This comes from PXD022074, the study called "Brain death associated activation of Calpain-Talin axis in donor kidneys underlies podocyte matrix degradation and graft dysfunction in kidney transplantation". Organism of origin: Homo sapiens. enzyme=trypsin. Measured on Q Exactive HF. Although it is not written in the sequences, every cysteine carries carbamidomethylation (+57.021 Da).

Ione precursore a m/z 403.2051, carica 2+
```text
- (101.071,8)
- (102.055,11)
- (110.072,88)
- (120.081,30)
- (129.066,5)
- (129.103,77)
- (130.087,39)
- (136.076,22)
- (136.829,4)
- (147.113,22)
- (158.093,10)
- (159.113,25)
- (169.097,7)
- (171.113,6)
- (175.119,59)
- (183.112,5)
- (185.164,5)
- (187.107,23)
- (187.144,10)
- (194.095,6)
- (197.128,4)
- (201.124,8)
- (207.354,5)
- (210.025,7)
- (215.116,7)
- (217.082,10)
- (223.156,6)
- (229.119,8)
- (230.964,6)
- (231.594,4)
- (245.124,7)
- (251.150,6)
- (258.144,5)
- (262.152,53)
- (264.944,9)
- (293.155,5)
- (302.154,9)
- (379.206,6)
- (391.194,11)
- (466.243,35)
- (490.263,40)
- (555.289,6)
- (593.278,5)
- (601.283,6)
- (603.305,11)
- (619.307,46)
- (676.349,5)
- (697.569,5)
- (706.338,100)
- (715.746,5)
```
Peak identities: 102.055 Imm-E, 158.093 y1-NH3, 159.113 a2, 169.097 b2-H2O, 175.119 y1, 187.107 b2, 201.124 EV-CO internal, 217.082 SE internal, 229.119 EV internal, 245.124 y2-NH3, 262.152 y2, 391.194 y3, 490.263 y4, 619.307 y5, 706.338 y6
Rank 1: VSEVESR, 0.99
Share of listed intensity explained: 46%
Bonds covered: 6 of 6
Species: Homo sapiens
Neutral mass: 804.396 Da